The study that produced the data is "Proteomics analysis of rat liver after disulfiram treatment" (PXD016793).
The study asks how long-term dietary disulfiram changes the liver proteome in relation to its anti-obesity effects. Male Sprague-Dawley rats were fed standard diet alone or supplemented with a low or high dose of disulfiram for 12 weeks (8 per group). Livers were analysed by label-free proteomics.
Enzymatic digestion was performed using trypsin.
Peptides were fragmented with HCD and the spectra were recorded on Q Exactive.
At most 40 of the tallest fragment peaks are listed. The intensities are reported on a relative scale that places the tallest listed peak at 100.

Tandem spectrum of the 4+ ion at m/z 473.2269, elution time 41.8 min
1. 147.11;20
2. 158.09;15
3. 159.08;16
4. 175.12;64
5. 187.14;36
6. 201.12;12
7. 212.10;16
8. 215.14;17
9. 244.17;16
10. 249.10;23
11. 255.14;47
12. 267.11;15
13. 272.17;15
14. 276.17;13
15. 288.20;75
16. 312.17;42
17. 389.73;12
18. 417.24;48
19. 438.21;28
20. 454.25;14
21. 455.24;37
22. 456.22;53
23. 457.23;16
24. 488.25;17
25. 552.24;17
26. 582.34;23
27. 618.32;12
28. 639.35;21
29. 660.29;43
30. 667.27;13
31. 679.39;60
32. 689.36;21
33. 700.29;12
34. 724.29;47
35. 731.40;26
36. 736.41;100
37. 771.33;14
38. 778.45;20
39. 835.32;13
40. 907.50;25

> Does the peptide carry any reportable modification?
Yes, it bears oxidation on M15.

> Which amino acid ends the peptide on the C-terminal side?
Arginine, written R.

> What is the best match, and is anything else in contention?
* KIHGGSVVEMQGDEM(ox)TR 99%

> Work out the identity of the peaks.
158.09 → y1-NH3
175.12 → y1
212.10 → y3++
276.17 → y2
389.73 → b8++
454.25 → b9++
488.25 → y4-CH4SO
552.24 → y4
660.29 → y6-CH4SO
667.27 → y5
679.39 → b7
724.29 → y6
778.45 → b8
835.32 → y7-NH3
907.50 → b9

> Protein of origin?
Isocitrate dehydrogenase [NADP] cytoplasmic (Idh1, P41562), residues 4 to 20.

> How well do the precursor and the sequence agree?
Calculation gives m/z 473.2266, hence an error of +0.7 ppm.

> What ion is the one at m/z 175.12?
Peak m/z 175.12 -> y1: the last residue (R), charge 1+.

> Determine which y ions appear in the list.
y1, y2, y3, y4, y5 and y6.